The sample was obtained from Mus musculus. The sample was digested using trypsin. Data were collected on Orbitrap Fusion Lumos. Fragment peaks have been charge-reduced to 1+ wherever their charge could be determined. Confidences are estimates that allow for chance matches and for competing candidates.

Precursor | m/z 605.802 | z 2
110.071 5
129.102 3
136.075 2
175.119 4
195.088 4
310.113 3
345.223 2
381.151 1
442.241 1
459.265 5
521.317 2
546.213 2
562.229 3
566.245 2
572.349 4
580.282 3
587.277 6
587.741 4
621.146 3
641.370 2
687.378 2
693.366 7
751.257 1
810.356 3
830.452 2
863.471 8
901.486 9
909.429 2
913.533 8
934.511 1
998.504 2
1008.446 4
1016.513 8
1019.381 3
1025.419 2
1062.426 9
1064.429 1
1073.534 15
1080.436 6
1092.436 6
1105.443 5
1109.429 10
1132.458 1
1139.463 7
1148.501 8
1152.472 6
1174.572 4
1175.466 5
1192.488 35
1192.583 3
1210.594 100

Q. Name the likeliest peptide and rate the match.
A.
- HGN[Deamidated]ALWLNER - 99%

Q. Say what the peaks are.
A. {"110.071": "immonium H", "175.119": "y1", "195.088": "b2", "310.113": "b3", "381.151": "b4", "442.241": "y7-H2O++", "830.452": "y6", "901.486": "y7", "998.504": "y8-H2O", "1016.513": "y8", "1073.534": "y9", "1210.594": "prec"}